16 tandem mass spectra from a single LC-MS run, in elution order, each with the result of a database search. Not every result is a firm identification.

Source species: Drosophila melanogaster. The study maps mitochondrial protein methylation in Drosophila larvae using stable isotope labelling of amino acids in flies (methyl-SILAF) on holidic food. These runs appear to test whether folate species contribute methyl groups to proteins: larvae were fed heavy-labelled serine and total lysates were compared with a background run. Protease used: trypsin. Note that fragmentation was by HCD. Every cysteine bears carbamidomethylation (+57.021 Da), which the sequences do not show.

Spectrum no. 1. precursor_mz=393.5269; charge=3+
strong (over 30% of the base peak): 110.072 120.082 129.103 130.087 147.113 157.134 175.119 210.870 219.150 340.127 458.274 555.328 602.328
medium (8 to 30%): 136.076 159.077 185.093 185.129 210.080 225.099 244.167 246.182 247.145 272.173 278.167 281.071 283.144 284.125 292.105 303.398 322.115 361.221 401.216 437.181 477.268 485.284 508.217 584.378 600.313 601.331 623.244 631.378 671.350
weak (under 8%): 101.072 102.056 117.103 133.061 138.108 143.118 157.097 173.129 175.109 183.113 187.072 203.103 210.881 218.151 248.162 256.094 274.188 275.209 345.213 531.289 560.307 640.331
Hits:
1. HSDPADPPSVR with an M+1 precursor - 99%
Marked peaks: 110.072 [imm. H], 175.119 [y1], 225.099 [b2], 274.188 [y2], 278.167 [y5++], 284.125 [internal-DPA], 322.115 [b3-H2O], 340.127 [b3], 361.221 [y3], 437.181 [b4], 458.274 [y4], 508.217 [b5], 555.328 [y5], 623.244 [b6]

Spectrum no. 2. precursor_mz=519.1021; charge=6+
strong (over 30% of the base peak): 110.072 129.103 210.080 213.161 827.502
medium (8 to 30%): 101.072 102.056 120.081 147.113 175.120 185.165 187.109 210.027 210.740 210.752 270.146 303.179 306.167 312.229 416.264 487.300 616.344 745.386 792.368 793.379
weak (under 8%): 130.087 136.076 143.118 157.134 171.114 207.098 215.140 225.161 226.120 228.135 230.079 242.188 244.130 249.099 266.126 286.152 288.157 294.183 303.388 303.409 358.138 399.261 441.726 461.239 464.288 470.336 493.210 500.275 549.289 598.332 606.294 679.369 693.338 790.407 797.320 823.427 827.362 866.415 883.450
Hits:
1. LKNDQIHQAEFHHQQIKEHEEAIQR with an M+3 precursor - 75%
2. LKN[Deamidated]DQIHQAEFHHQQIKEHEEAIQR with an M+2 precursor - 5%
3. other - 20%
Deamidation and a 13C precursor both add about 1 Da.
Marked peaks, taking the likeliest candidate: 101.072 [imm. Q], 102.056 [imm. E], 110.072 [imm. H], 120.081 [imm. F], 175.120 [y1], 225.161 [b2-NH3], 242.188 [b2], 286.152 [y2-NH3], 303.179 [y2], 358.138 [internal-NDQ], 416.264 [y3], 441.726 [y7++], 487.300 [y4], 549.289 [y13+++], 598.332 [y5-H2O], 616.344 [y5], 745.386 [y6], 823.427 [y13++], 883.450 [y14-NH3++]

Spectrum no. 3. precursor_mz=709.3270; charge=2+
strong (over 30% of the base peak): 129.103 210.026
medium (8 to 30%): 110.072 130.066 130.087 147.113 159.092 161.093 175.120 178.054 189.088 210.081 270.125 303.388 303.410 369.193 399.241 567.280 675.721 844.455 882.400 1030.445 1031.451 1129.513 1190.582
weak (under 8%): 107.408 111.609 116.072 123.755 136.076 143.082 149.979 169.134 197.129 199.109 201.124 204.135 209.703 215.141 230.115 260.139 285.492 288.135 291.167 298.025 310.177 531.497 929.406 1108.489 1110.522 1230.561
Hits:
1. WTVTTDADHGEGK with an M+1 precursor - 99%
Marked peaks: 110.072 [imm. H], 129.103 [y1-H2O], 130.087 [y1-NH3], 147.113 [y1], 159.092 [imm. W], 204.135 [y2], 260.139 [a2], 270.125 [b2-H2O], 288.135 [b2], 369.193 [b3-H2O], 929.406 [y9], 1030.445 [y10], 1031.451 [y10 13C], 1129.513 [y11], 1230.561 [y12]

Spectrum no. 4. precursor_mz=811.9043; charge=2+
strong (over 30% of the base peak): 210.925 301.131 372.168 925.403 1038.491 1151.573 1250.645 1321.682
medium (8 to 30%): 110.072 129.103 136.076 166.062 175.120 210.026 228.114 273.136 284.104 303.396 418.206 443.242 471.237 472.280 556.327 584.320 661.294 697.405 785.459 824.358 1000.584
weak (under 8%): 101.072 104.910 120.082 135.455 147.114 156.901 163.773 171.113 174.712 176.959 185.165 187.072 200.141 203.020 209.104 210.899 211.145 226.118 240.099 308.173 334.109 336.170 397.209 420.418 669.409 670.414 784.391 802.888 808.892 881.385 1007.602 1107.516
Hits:
1. YHAVLLTYGADQDR with an M+1 precursor - 99%
Marked peaks: 101.072 [imm. Q], 110.072 [imm. H], 136.076 [imm. Y], 171.113 [internal-AV], 175.120 [y1], 187.072 [internal-AD], 209.104 [internal-HA], 273.136 [a2], 301.131 [b2], 308.173 [internal-HAV], 372.168 [b3], 418.206 [y3], 443.242 [a4], 471.237 [b4], 556.327 [a5], 584.320 [b5], 661.294 [y6], 669.409 [a6], 670.414 [a6 13C], 697.405 [b6], 802.888 [precursor-NH3++], 824.358 [y7], 925.403 [y8], 1038.491 [y9], 1151.573 [y10], 1250.645 [y11], 1321.682 [y12]

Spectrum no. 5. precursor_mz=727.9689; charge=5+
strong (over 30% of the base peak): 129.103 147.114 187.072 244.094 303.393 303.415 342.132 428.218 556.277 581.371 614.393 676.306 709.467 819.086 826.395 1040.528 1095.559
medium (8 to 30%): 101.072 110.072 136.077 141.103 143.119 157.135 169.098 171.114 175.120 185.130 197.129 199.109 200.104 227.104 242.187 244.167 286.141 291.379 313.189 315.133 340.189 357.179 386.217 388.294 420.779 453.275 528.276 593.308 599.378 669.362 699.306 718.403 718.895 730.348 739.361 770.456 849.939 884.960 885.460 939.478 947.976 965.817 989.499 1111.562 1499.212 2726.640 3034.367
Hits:
1. AIQDAGIAPEDVTYVNAHATSTPTGDRIESHAIGR with an M+2 precursor - 60%
2. other - 40%
Marked peaks: 101.072 [imm. Q], 110.072 [imm. H], 136.077 [imm. Y], 157.135 [a2], 175.120 [y1], 185.130 [b2], 313.189 [b3], 428.218 [b4], 556.277 [b6], 669.362 [b7], 884.960 [y17++], 885.460 [y17++ 13C], 1095.559 [y21++]

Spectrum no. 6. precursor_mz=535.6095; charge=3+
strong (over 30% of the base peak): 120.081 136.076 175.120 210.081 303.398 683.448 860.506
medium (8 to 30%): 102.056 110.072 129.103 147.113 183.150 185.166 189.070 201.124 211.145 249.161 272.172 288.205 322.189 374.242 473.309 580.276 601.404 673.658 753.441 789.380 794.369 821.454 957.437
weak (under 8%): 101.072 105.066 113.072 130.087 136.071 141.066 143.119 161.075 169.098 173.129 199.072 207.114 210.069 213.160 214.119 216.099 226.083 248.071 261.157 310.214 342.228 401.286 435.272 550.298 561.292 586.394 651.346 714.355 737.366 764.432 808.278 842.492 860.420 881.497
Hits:
1. GTASSCEDIPIVIGGK with an M+1 precursor - 90%
Marked peaks: 102.056 [imm. E], 129.103 [y1-H2O], 130.087 [y1-NH3], 141.066 [b2-H2O], 147.113 [y1], 261.157 [y3], 342.228 [y7++], 374.242 [y4], 473.309 [y5], 586.394 [y6], 683.448 [y7], 808.278 [b8]

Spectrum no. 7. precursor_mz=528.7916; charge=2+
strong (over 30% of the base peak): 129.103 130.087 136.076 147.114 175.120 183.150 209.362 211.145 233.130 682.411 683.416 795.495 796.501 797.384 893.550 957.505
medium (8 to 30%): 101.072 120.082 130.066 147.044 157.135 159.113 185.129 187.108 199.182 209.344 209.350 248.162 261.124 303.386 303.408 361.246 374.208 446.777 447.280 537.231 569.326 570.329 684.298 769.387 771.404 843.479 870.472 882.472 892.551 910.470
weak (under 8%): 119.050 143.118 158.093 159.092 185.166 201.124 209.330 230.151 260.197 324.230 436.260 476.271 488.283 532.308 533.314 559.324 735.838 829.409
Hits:
1. VSVNDFIIK + a sodium ion in place of a proton (+21.982 Da) (site open) - 90%
Marked peaks: 120.082 [imm. F], 129.103 [y1-H2O], 130.087 [y1-NH3], 147.114 [y1], 159.113 [a2], 187.108 [b2], 260.197 [y2], 537.231 [b5], 684.298 [b6], 769.387 [a7], 771.404 [y6], 797.384 [b7], 870.472 [y7], 882.472 [a8], 910.470 [b8], 957.505 [y8]

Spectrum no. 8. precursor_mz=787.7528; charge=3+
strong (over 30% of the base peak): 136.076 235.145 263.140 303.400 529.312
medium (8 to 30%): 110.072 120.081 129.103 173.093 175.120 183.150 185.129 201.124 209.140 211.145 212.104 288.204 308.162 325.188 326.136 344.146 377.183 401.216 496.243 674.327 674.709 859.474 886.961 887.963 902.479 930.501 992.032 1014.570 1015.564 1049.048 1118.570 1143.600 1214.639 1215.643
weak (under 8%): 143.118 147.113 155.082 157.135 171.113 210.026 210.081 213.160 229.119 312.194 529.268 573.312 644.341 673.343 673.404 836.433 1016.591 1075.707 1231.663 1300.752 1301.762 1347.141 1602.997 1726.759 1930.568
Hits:
1. YVNPLTENTLAEIEKDKPER with an M+2 precursor - 99%
Marked peaks: 136.076 [imm. Y], 157.135 [internal-LA-CO], 175.120 [y1], 183.150 [internal-PL-CO], 185.129 [internal-LA], 211.145 [internal-PL], 212.104 [internal-NP], 235.145 [a2], 263.140 [b2], 312.194 [internal-PLT], 325.188 [internal-NPL], 377.183 [b3], 401.216 [y3], 529.312 [y4], 644.341 [y5], 836.433 [y14++], 886.961 [y15++], 992.032 [y17++], 1014.570 [y8], 1015.564 [y8 13C], 1049.048 [y18++], 1143.600 [y9], 1214.639 [y10], 1215.643 [y10 13C]

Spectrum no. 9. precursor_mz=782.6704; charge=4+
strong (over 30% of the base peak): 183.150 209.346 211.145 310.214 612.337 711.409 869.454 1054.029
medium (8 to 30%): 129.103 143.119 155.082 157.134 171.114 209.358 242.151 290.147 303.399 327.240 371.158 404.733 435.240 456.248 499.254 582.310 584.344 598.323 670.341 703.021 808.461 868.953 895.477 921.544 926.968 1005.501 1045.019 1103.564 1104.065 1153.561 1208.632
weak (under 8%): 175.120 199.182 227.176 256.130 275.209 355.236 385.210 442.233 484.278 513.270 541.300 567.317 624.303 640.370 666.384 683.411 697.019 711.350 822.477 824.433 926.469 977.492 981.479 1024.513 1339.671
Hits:
1. VAAIEAGVPIVPGTDGPVTTKEEALEFCKK with an M+1 precursor - 99%
Marked peaks: 129.103 [y1-H2O], 143.119 [a2], 155.082 [internal-PG], 171.114 [b2], 183.150 [internal-PI-CO], 211.145 [internal-PI], 242.151 [b3], 256.130 [internal-PGT], 275.209 [y2], 310.214 [internal-VPI], 327.240 [a4], 355.236 [b4], 371.158 [internal-PGTD], 385.210 [internal-AAIE], 435.240 [y3], 484.278 [b5], 582.310 [y4], 584.344 [a7], 612.337 [b7], 683.411 [a8], 703.021 [y19+++], 711.350 [y5], 711.409 [b8], 808.461 [b9], 824.433 [y6], 868.953 [y15++], 869.454 [y15++ 13C], 895.477 [y7], 921.544 [b10], 926.469 [y16++], 926.968 [y16++ 13C], 1005.501 [y18++], 1024.513 [y8], 1045.019 [y19-H2O++], 1054.029 [y19++], 1103.564 [y20++], 1104.065 [y20++ 13C], 1153.561 [y9]

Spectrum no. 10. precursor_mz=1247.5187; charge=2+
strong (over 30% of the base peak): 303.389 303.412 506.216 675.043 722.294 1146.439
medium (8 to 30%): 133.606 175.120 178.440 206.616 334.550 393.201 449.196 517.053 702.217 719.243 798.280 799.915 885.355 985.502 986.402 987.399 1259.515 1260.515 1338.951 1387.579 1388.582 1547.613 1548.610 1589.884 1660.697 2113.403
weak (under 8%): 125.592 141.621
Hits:
1. NSCNNELLCQLCTYSEGCNR with an M+2 precursor - 99%
Marked peaks: 175.120 [y1], 449.196 [y3], 506.216 [y4], 702.217 [b6-NH3], 719.243 [b6], 722.294 [y6], 885.355 [y7], 986.402 [y8], 987.399 [y8 13C], 1146.439 [y9], 1259.515 [y10], 1260.515 [y10 13C], 1387.579 [y11], 1388.582 [y11 13C], 1547.613 [y12], 1548.610 [y12 13C], 1660.697 [y13]

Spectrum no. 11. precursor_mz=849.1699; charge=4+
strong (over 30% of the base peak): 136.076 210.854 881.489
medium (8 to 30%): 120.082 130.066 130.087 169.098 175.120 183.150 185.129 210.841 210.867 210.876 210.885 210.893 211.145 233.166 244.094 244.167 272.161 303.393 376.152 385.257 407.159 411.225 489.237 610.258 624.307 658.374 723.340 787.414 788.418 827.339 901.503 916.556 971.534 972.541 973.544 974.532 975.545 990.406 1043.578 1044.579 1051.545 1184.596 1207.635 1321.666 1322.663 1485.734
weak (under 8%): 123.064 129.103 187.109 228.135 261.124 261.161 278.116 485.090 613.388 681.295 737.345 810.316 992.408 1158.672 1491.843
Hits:
1. FLCDQYYLTSPALEIQQHSSEPGDNLPIR with an M+2 precursor - 85%
2. other - 15%
Marked peaks: 120.082 [imm. F], 136.076 [imm. Y], 175.120 [y1], 233.166 [a2], 261.161 [b2], 385.257 [y3], 407.159 [internal-DQY], 411.225 [internal-PALE], 810.316 [b6-NH3], 827.339 [b6], 881.489 [y8], 990.406 [b7], 1184.596 [y11], 1321.666 [y12], 1322.663 [y12 13C]

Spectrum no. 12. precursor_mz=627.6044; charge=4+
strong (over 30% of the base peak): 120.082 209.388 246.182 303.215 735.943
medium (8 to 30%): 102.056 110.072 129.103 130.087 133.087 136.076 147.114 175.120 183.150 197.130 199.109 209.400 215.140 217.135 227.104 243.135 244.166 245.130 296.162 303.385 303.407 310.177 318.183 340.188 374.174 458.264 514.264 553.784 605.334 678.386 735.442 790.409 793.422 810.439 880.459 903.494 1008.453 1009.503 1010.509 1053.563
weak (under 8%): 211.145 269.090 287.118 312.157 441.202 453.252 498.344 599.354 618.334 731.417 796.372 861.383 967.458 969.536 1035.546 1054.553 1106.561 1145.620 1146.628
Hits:
1. QLKPVDELEVPLELIDEKDKR with an M+1 precursor - 90%
Marked peaks: 102.056 [imm. E], 175.120 [y1], 303.215 [y2], 678.386 [y11++], 790.409 [y6], 810.439 [b7], 903.494 [y7], 1035.546 [b9-NH3], 1145.620 [y9], 1146.628 [y9 13C]

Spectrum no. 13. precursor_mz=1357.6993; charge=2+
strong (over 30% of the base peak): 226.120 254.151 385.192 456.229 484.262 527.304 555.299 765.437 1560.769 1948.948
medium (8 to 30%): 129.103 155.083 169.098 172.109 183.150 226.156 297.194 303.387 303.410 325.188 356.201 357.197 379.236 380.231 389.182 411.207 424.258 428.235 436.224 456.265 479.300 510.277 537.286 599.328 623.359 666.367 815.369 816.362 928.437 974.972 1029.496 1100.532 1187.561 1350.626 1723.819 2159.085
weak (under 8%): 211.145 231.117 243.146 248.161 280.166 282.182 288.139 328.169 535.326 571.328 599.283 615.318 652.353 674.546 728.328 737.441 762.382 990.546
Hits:
1. APGVMVPIPQYPLYSATISEYGMTK with an M+1 precursor - 99%
Marked peaks: 129.103 [y1-H2O], 155.083 [internal-PG], 169.098 [b2], 183.150 [internal-PI-CO], 211.145 [internal-PI], 226.120 [b3], 231.117 [internal-VM], 248.161 [y2], 254.151 [internal-PGV], 288.139 [internal-GVM], 297.194 [a4], 325.188 [b4], 328.169 [internal-MVP], 385.192 [internal-PGVM], 389.182 [internal-PQY], 428.235 [a5], 436.224 [y4], 456.229 [b5], 484.262 [internal-PGVMV], 527.304 [a6], 537.286 [b6-H2O], 555.299 [b6], 599.283 [y5], 652.353 [b7], 728.328 [y6], 737.441 [a8], 762.382 [internal-PQYPLY], 765.437 [b8], 815.369 [y7], 928.437 [y8], 974.972 [y17++], 990.546 [b10], 1029.496 [y9], 1100.532 [y10], 1187.561 [y11], 1350.626 [y12], 1560.769 [y14], 1723.819 [y15], 1948.948 [y17], 2159.085 [y19]

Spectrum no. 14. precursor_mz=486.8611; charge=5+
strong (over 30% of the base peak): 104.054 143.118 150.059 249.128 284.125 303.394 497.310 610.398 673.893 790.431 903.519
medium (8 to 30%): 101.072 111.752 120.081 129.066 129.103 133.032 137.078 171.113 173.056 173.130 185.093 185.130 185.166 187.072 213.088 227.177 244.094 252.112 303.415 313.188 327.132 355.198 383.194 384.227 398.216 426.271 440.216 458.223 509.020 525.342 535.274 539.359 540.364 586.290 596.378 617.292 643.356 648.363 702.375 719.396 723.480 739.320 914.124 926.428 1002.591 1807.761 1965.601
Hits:
1. DGATLQMGIGSIPDAVLAALHNHK with an M+1 precursor - 99%
Marked peaks: 101.072 [imm. Q], 104.054 [imm. M], 129.103 [y1-H2O], 173.056 [b2], 244.094 [b3], 284.125 [internal-PDA], 327.132 [b4-H2O], 355.198 [internal-GSIP], 383.194 [internal-PDAV], 398.216 [y3], 440.216 [b5-H2O], 458.223 [b5], 535.274 [y4], 586.290 [b6], 643.356 [y12++], 648.363 [y5], 702.375 [y6-NH3], 719.396 [y6], 790.431 [y7], 903.519 [y8], 1002.591 [y9]

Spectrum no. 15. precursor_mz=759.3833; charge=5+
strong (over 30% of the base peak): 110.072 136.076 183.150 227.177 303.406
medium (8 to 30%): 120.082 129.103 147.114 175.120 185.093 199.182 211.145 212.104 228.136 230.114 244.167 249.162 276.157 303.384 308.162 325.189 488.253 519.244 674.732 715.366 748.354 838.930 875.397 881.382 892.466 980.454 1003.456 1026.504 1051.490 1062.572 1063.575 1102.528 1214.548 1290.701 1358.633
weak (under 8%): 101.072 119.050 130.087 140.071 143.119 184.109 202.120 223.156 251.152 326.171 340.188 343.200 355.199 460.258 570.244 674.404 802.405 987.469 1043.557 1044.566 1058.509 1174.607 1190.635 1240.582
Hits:
1. QTLYPIEDDFIHDYLHLPNLLHVQCPVGGEEK with an M+3 precursor - 90%
Marked peaks: 101.072 [a1], 110.072 [imm. H], 120.082 [imm. F], 129.103 [y1-H2O], 130.087 [y1-NH3], 136.076 [imm. Y], 147.114 [y1], 183.150 [internal-PI-CO], 199.182 [internal-LL-CO], 202.120 [a2], 211.145 [internal-PI], 212.104 [b2-H2O], 223.156 [internal-IH-CO], 227.177 [internal-LL], 228.136 [internal-NL], 230.114 [b2], 251.152 [internal-IH], 276.157 [y2], 325.189 [b3-H2O], 326.171 [b3-NH3], 340.188 [internal-PIE], 343.200 [b3], 488.253 [b4-H2O], 519.244 [y5], 570.244 [internal-PIEDD], 674.404 [internal-PNLLHV], 715.366 [y7], 838.930 [y15++], 875.397 [y8], 1003.456 [y9], 1102.528 [y10]

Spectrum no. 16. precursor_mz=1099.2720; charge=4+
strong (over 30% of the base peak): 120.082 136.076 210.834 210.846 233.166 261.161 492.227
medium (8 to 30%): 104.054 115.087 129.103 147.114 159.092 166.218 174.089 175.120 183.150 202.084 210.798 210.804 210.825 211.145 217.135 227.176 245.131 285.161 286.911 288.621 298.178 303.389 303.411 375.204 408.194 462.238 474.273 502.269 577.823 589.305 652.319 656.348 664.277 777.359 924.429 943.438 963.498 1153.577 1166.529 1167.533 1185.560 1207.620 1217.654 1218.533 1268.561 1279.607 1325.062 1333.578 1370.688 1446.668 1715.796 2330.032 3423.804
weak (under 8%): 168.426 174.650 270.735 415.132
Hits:
1. FLNSPISGFPFYMLIETSGSN[Deamidated]GDHDEEKINQFIGDGMER with an M+1 precursor - 85%
2. other - 15%
Marked peaks: 104.054 [imm. M], 120.082 [imm. F], 136.076 [imm. Y], 174.089 [internal-NS-CO], 175.120 [y1], 183.150 [internal-PI-CO], 202.084 [internal-NS], 211.145 [internal-PI], 217.135 [internal-FP-CO], 227.176 [internal-LI], 233.166 [a2], 245.131 [internal-FP], 261.161 [b2], 298.178 [internal-SPI], 375.204 [b3], 408.194 [internal-PFY], 462.238 [b4], 492.227 [y4], 502.269 [internal-PISGF], 652.319 [internal-PFYML], 664.277 [y6], 777.359 [y7], 924.429 [y8], 963.498 [b9], 1166.529 [y10], 1167.533 [y10 13C], 1207.620 [b11], 1218.533 [y22++], 1279.607 [y11], 1325.062 [y24-NH3++], 1333.578 [y24++], 1370.688 [b12], 1446.668 [y26++], 1715.796 [y30++]